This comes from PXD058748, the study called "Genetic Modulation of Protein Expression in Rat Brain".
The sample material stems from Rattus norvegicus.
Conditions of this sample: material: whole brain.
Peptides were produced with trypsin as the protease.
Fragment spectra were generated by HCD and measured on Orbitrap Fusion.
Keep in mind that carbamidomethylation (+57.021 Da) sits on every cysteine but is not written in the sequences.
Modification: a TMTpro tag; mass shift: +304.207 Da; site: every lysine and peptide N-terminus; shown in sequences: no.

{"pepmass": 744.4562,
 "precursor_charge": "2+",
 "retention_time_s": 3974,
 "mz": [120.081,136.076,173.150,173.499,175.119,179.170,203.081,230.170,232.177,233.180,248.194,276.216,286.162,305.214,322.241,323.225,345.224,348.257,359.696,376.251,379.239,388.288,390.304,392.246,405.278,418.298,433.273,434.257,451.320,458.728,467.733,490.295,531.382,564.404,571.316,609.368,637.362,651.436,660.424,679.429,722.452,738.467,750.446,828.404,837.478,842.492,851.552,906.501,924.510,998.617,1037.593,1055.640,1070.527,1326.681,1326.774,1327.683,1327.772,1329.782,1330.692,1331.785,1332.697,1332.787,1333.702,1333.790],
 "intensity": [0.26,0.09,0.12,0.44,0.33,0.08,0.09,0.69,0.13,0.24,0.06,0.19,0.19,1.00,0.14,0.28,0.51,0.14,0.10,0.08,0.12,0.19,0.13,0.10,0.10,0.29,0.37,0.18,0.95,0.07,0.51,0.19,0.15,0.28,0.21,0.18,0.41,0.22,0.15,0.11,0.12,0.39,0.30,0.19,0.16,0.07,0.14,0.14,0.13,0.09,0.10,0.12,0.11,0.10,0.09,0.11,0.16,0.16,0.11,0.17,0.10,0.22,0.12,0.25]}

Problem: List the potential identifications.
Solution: QGFISSLK
Posterior probability: 99%
Could also be: -

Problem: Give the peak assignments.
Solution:
ion	m/z
imm(F)	120.08
tag ion	305.21
a1	405.28
b1	433.27
y1	451.32
b2	490.30
y2	564.40
a3	609.37
b3	637.36
y3	651.44
a4	722.45
y4	738.47
b4	750.45
b5	837.48
y5	851.55
b6-H2O	906.50
b6	924.51
y6	998.62
b7	1037.59
y7	1055.64

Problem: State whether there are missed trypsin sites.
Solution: No missed cleavages.

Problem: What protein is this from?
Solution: SEC23-interacting protein (Sec23ip, A6IA18), residues 871 to 878.